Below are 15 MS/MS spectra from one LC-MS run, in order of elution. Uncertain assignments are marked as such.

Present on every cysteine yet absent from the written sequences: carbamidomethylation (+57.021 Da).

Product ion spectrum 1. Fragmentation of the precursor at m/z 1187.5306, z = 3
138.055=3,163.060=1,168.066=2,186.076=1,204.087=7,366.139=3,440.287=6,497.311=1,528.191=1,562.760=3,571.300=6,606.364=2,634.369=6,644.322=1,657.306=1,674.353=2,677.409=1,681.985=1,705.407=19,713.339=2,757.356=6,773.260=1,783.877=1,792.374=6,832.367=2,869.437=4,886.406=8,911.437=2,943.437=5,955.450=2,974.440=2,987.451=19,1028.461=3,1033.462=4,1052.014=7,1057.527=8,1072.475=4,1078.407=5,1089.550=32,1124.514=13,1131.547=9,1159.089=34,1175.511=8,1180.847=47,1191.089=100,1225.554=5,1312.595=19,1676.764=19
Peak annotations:
562.76	y10++
571.30	y5+
713.34	y13++
757.36	y7+
773.26	b7-H2O+
792.37	y15++
886.41	y8+
987.45	y9+
1078.41	b9+
1124.51	y10+
1180.85	p-H2O+++
1225.55	y11+
1312.60	y12+
Best hit: ETDDSNEMRPQGPSTQSDSALSTHTEGEGPQNR at M+2
Match confidence: probable
Molecular formula: C139H220N46O62S; Theoretical neutral mass: 3557.5197 Da; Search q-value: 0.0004; Precursor neutral mass: 3559.570 Da (M+2 peak); Order not shown by the fragments: E1-R9, P10-D18, S19-A20, G27-E28, G29-R33

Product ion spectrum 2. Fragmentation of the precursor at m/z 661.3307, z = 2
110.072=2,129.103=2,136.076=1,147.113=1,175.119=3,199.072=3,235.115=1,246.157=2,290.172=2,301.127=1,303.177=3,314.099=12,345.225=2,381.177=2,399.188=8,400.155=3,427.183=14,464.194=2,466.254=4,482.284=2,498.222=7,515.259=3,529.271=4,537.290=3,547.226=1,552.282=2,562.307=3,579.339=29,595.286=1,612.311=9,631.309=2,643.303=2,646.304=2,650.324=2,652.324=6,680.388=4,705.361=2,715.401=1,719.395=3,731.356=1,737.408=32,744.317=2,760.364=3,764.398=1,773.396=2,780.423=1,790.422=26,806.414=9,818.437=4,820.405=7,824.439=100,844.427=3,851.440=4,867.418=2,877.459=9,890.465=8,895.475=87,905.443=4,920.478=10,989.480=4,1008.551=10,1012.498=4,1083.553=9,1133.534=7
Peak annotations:
110.07	imm(H)
175.12	y1+
199.07	b2+
246.16	y2+
314.10	b3+
345.23	y3+
399.19	a4+
427.18	b4+
482.28	y4+
498.22	b5+
579.34	y5+
652.32	p-H2O++
680.39	y6+
719.40	y7-H2O+
737.41	y7+
824.44	y8+
877.46	y9-H2O+
895.48	y9+
1008.55	y10+
Best hit: TN[Ammonia-loss]DLASGTPHVAR
Match confidence: likely
Precursor neutral mass: 1320.647 Da

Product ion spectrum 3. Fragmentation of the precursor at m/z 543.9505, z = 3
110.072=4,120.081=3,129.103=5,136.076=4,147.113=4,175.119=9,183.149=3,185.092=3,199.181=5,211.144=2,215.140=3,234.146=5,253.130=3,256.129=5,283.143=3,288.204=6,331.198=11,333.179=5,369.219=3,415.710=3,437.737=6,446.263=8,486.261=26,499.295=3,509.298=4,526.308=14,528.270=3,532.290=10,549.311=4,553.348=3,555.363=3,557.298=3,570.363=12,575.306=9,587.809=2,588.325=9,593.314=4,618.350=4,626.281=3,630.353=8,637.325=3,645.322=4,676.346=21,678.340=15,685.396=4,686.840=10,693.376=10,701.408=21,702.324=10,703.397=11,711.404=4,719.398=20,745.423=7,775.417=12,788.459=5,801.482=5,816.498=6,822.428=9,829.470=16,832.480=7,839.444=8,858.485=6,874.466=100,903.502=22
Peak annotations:
129.10	y1-H2O+
147.11	y1+
199.18	a2+
333.18	y3+
446.26	y4+
528.27	b9++
557.30	y5-H2O+
575.31	y5+
587.81	y10++
645.32	y11++
685.40	y6-H2O+
702.32	y12++
703.40	y6+
816.50	y7+
Best hit: ILNDDDQLKEIGEK
Match confidence: probable
Molecular formula: C69H116N18O27; Theoretical neutral mass: 1628.8257 Da; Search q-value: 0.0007; Precursor neutral mass: 1628.830 Da; Order not shown by the fragments: D5-Q7, G12-E13

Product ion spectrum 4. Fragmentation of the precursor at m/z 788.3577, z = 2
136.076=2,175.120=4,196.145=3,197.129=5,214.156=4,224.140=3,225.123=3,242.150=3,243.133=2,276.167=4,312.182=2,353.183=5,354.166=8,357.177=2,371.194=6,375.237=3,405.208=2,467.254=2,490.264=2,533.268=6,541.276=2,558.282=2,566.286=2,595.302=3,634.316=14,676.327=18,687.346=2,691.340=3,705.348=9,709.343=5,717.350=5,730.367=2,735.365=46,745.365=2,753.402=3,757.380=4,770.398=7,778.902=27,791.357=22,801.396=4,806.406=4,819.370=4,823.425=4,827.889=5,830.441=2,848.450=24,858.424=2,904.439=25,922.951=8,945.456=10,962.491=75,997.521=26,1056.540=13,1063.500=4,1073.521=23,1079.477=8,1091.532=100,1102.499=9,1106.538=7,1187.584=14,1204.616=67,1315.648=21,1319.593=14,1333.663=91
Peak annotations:
175.12	y1+
375.24	y3+
490.26	y4+
676.33	y6+
791.36	y7+
904.44	y8+
1319.59	y11+
Best hit: GAQNDWLN[Deamidated]GEDLSR
Match confidence: probable
Molecular formula: C65H98N20O26; Theoretical neutral mass: 1574.6961 Da; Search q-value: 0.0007; Precursor neutral mass: 1574.701 Da; Order not shown by the fragments: G1-Q3, N4-W6, G9-E10, L12-S13

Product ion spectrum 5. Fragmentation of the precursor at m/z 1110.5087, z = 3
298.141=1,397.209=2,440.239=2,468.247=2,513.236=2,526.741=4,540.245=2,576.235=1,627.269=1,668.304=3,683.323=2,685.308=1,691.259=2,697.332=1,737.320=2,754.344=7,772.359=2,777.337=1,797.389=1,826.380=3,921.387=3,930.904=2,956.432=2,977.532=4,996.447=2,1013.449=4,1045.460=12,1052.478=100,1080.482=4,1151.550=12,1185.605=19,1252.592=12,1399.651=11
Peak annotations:
298.14	int. PAE
397.21	int. PAEV
440.24	y4+
468.25	int. PAEVA
526.74	y9++
540.25	b7-NH3+
576.24	int. PM[Oxidation]TTE
627.27	b8-NH3+
691.26	int. PM[Oxidation]TTED
697.33	y6+
754.34	b10-H2O+
772.36	b10+
826.38	y7+
1045.46	y18++
1052.48	y9+
1151.55	y10+
1252.59	y11+
1399.65	y12+
Best hit: SGNAGGLSGAPAEVAPM[Oxidation]TTEDFTVPEEQEAGHR at M+1
Match confidence: probable
Molecular formula: C138H214N40O54S; Theoretical neutral mass: 3327.4950 Da; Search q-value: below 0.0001; Precursor neutral mass: 3328.504 Da (M+1 peak); Order not shown by the fragments: S1-A10, P11-A15, P16-D21, P25-E26, Q28-E29, A30-R33

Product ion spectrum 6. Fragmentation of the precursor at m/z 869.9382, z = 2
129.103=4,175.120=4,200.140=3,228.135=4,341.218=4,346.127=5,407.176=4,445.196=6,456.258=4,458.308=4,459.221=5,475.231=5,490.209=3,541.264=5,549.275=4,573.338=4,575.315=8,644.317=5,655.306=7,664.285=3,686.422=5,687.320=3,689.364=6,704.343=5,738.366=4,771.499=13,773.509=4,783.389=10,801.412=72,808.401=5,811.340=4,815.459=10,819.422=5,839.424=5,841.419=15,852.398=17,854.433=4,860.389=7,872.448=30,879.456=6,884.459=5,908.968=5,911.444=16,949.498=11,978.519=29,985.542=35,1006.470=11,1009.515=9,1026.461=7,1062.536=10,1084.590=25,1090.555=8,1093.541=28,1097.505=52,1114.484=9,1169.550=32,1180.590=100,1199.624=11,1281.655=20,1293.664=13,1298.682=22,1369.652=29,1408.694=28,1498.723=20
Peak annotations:
175.12	y1+
346.13	int. TED
445.20	b4+
458.31	y4+
573.34	y5+
686.42	y6+
815.46	y7+
978.52	y8+
1093.54	y9+
1180.59	y10+
1293.66	y11+
1408.69	y12+
Best hit: VTEDISDYEIDVAIR at M+1
Match confidence: confident
Molecular formula: C75H120N18O29; Theoretical neutral mass: 1736.8469 Da; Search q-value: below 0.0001; Precursor neutral mass: 1737.862 Da (M+1 peak); Order not shown by the fragments: V1-E3, V12-I14

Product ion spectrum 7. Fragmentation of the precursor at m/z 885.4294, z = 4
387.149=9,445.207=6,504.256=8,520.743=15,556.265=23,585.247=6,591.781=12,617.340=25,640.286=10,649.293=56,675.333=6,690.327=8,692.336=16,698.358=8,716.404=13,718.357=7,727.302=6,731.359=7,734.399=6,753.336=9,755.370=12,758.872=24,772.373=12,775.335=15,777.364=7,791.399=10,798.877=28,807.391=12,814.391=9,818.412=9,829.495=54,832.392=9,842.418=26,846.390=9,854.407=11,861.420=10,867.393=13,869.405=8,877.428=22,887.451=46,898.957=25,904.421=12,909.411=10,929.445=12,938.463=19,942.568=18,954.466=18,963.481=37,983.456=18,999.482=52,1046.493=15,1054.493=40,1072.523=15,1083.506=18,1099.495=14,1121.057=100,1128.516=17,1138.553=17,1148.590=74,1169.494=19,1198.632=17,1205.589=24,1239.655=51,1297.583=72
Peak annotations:
445.21	int. PFAE
504.26	y6+
520.74	b10++
556.27	b11++
591.78	b12++
617.34	y7+
640.29	b13-H2O++
649.29	b13++
716.40	y8+
791.40	y16++
829.50	y9+
898.96	y18++
942.57	y10+
954.47	y19-H2O++
963.48	y19++
1072.52	y21++
1121.06	y22++
1205.59	y24-NH3++
1239.66	y12+
1297.58	b13+
Best hit: KPGDRDADNAAADPFAETNDAGVCHILVLSGGGAR at M+1
Match confidence: probable
Molecular formula: C147H233N47O53S; Theoretical neutral mass: 3536.6703 Da; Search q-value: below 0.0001; Precursor neutral mass: 3537.688 Da (M+1 peak); Order not shown by the fragments: K1-A10, F15-A16, T18-N19, D20-V23, C24-H25, S30-R35

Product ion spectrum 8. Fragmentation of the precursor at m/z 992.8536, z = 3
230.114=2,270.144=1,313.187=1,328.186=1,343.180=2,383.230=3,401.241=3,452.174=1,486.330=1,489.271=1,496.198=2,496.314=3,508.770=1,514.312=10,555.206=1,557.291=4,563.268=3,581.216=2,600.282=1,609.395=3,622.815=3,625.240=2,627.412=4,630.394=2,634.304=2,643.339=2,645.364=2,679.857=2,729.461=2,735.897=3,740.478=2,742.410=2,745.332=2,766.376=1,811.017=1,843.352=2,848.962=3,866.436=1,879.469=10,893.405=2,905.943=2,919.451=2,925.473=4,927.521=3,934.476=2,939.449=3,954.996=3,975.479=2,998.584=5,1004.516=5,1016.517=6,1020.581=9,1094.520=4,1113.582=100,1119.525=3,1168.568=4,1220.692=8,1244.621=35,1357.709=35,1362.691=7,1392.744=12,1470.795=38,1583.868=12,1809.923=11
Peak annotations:
313.19	b3+
630.39	y5+
729.46	y6+
955.00	y17++
1004.52	y18++
1020.58	y8+
1220.69	y10+
1392.74	y12+
1809.92	y16+
Best hit: ALQEAGADVLVVDSSQGDSIYQVDLVKR at M+1
Match confidence: probable
Molecular formula: C128H211N35O46; Theoretical neutral mass: 2974.5247 Da; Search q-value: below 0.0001; Precursor neutral mass: 2975.539 Da (M+1 peak); Order not shown by the fragments: A1-Q3, E4-L10, D13-Q16, G17-D18, S19-I20, Y21-Q22, D24-R28

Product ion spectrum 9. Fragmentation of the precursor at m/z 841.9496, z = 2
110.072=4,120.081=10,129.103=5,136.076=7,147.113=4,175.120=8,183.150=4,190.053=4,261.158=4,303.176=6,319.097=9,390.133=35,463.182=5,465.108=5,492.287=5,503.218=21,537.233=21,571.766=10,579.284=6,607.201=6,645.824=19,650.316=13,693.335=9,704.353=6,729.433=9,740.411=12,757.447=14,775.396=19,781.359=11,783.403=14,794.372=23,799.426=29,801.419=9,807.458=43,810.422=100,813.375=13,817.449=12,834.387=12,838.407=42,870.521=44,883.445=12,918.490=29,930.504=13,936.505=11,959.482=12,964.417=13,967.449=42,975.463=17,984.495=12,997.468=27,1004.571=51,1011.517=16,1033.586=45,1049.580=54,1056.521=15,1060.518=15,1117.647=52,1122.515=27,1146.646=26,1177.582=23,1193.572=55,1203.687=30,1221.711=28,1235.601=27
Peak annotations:
120.08	imm(F)
129.10	y1-H2O+
136.08	imm(Y)
147.11	y1+
463.18	y3-NH3+
537.23	y4+
650.32	y5+
740.41	b7-NH3+
757.45	b7+
813.38	y6+
870.52	b8+
1033.59	b9+
1203.69	b11+
Best hit: RPFGVSLLYIGW[Dioxidation]DK
Match confidence: possible
Precursor neutral mass: 1681.885 Da

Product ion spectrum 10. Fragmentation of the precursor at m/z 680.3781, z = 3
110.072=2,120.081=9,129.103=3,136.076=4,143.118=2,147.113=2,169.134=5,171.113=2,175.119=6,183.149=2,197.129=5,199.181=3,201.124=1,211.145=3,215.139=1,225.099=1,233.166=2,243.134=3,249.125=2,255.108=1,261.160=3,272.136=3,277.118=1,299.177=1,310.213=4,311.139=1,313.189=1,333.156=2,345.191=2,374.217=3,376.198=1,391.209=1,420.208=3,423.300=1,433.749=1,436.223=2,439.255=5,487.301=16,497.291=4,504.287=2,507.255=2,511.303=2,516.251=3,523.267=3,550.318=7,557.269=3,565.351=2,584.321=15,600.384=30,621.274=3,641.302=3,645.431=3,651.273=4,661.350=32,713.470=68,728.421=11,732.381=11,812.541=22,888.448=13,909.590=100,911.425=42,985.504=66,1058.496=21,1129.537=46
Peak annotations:
110.07	imm(H)
120.08	imm(F)
169.13	int. PV-CO
175.12	y1+
197.13	int. PV
225.10	int. HS
233.17	a2+
261.16	b2+
310.21	int. PVL
313.19	int. LQA
374.22	y3+
423.30	int. PVLL
487.30	y4+
497.29	b4+
584.32	b5+
600.38	y5+
713.47	y6+
812.54	y7+
909.59	y8+
911.43	b8+
1058.50	b9+
1129.54	b10+
Best hit: FIVHSPDDFAPVLLLQAR at M+1
Match confidence: confident
Molecular formula: C96H148N24O25; Theoretical neutral mass: 2037.1047 Da; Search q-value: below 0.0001; Precursor neutral mass: 2038.112 Da (M+1 peak); Order not shown by the fragments: F1-I2, V3-H4, P6-D8, Q16-A17

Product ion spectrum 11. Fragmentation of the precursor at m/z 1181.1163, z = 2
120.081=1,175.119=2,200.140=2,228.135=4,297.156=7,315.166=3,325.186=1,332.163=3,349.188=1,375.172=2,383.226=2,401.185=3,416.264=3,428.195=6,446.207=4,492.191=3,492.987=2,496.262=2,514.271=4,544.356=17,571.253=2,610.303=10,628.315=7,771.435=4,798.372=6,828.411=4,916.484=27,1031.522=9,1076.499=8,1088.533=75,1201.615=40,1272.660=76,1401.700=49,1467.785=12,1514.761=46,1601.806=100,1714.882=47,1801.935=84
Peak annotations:
175.12	y1+
200.14	a2+
228.14	b2+
297.16	b3-H2O+
315.17	b3+
332.16	int. LSM
416.26	y3+
428.20	b4-H2O+
446.21	b4+
544.36	y4+
628.32	b6-H2O+
916.48	y7+
1031.52	y8+
1088.53	y9+
1201.62	y10+
1272.66	y11+
1401.70	y12+
1514.76	y13+
1601.81	y14+
1714.88	y15+
1801.94	y16+
Best hit: NLSMLSLSLEALGDEQDKLQR at M+1
Match confidence: confident
Molecular formula: C99H170N28O36S; Theoretical neutral mass: 2359.2053 Da; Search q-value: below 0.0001; Precursor neutral mass: 2360.218 Da (M+1 peak); Order not shown by the fragments: N1-L2, E15-D17, L19-Q20

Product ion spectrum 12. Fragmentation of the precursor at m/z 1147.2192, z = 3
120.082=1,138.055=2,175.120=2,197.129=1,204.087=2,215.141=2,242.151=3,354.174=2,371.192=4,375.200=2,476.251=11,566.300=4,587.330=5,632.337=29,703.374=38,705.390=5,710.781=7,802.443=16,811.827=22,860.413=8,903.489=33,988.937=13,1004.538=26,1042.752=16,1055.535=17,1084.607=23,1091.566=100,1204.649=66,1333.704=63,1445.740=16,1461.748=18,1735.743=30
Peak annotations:
175.12	y1+
215.14	a2+
242.15	int. LQ
371.19	int. LQE
375.20	y3+
476.25	y4+
632.34	y6+
703.37	y7+
710.78	b12++
802.44	y8+
811.83	b14++
903.49	y9+
988.94	b17++
1004.54	y10+
1091.57	y11+
1204.65	y12+
1333.70	y13+
1461.75	y14+
1735.74	b15+
Best hit: ELNSDMDRDNETMALQLQELSTTVAGVTAER at M+2
Match confidence: confident
Molecular formula: C139H233N41O56S2; Theoretical neutral mass: 3436.6086 Da; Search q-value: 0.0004; Precursor neutral mass: 3438.636 Da (M+2 peak); Order not shown by the fragments: E1-T12, M13-A14, Q16-L17, G26-V27, A29-E30

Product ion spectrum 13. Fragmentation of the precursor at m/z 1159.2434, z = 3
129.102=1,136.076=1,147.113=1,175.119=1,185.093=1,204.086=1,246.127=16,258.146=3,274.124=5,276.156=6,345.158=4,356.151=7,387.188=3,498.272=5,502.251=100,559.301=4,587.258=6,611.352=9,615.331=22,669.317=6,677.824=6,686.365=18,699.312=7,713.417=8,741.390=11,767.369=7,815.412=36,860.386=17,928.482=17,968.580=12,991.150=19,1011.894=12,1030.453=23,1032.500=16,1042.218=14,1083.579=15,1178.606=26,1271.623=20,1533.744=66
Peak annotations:
129.10	y1-H2O+
136.08	imm(Y)
147.11	y1+
185.09	int. PS
246.13	a2+
258.15	y2-H2O+
274.12	b2+
276.16	y2+
345.16	b3+
387.19	y3-H2O+
498.27	int. PWTL
502.25	y4+
611.35	int. PWTLI
615.33	y5+
677.82	b12-H2O++
686.37	y6+
767.37	y14++
815.41	y7+
860.39	b8+
928.48	y8+
1178.61	y10+
1271.62	b11+
1533.74	y14+
Best hit: CIAGETLDKPWTLILDDPSGNSYIEALPEEK at M+1
Match confidence: probable
Molecular formula: C154H240N36O53S; Theoretical neutral mass: 3473.6912 Da; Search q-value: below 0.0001; Precursor neutral mass: 3474.708 Da (M+1 peak); Order not shown by the fragments: C1-I2, G4-D8, K9-W11, T12-D17, P18-N21, S22-Y23, P28-E29

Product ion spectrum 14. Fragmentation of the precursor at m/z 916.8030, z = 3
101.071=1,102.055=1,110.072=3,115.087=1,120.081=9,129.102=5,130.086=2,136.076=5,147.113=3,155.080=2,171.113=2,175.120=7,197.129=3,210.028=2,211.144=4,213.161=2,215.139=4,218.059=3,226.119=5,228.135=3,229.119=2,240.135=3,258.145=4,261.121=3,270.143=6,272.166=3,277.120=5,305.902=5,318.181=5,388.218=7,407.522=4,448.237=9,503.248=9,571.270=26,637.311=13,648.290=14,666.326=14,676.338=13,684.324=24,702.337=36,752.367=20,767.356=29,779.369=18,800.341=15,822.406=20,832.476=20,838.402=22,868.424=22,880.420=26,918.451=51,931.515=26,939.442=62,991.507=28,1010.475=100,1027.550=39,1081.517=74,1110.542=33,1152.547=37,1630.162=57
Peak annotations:
102.06	imm(E)
175.12	y1+
197.13	int. VP
211.14	int. PL
240.14	int. EK-H2O
258.15	int. EK
448.24	y3+
684.32	b6-H2O+
702.34	b6+
767.36	y6+
822.41	y16-H2O++
838.40	y7+
939.44	y8+
1010.48	y9+
1081.52	y10+
1152.55	y11+
Best hit: DEKETVPSSLADPLLAAATASTMLCR at M+1
Match confidence: probable
Molecular formula: C115H195N31O42S2; Theoretical neutral mass: 2746.3517 Da; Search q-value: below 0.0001; Precursor neutral mass: 2747.387 Da (M+1 peak); Order not shown by the fragments: D1-V6, P7-L15, S21-M23, L24-C25

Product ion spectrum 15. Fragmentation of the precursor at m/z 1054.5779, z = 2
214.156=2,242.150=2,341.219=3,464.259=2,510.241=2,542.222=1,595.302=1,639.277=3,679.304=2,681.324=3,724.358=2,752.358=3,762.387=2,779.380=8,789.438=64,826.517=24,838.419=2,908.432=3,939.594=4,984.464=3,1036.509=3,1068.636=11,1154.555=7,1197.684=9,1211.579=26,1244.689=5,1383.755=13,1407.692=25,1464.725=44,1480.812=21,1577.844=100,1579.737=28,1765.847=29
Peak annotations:
542.22	int. PWEE
639.28	int. PPWEE
752.36	int. PPWEEI
789.44	y14++
826.52	y8+
939.59	y9+
1068.64	y10+
1197.68	y11+
1383.76	y12+
1480.81	y13+
1577.84	y14+
Best hit: VSLTEPPWEEIPVALSIAR at M+1
Match confidence: probable
Molecular formula: C97H155N23O29; Theoretical neutral mass: 2106.1361 Da; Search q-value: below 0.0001; Precursor neutral mass: 2107.141 Da (M+1 peak); Order not shown by the fragments: V1-E5, P12-R19

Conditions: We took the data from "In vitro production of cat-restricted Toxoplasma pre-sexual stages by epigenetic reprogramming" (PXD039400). Species in the dataset: Homo sapiens and Toxoplasma gondii RH. The digest was prepared with trypsin. Acquired on Q Exactive HF.